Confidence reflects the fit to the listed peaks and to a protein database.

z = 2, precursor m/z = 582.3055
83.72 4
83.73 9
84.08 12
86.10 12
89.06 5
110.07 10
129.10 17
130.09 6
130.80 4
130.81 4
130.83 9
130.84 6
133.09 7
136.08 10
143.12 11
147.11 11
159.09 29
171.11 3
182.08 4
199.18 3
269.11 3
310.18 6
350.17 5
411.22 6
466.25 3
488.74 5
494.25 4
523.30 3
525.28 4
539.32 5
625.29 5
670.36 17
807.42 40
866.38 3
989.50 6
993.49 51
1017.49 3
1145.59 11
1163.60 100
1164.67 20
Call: GLWHMKTYK - 0.99
Chemical formula: C55H82N14O12S; Theoretical neutral mass: 1162.5957 Da; Measured neutral mass: 1162.596 Da; Order taken from the database: G1-L2
Matched peaks: 84.08: immonium K-NH3 | 86.10: immonium L/I | 110.07: immonium H | 129.10: y1-H2O | 130.09: y1-NH3 | 136.08: immonium Y | 143.12: a2 | 147.11: y1 | 159.09: immonium W | 171.11: b2 | 269.11: internal HM | 310.18: y2 | 411.22: y3 | 466.25: a4 | 488.74: y7-NH3++ | 494.25: b4 | 539.32: y4 | 625.29: b5 | 670.36: y5 | 807.42: y6 | 989.50: a8 | 993.49: y7 | 1017.49: b8 | 1163.60: prec

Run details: Organism(s): Homo sapiens. Recorded for this sample: material: lung tumor tissue; clinical group: non-small cell lung carcinoma; extract: MHC class I immunoprecipitation (W6/32), eluted peptides. Digestion enzyme: none used. What were the spectra measured on? orbitrap.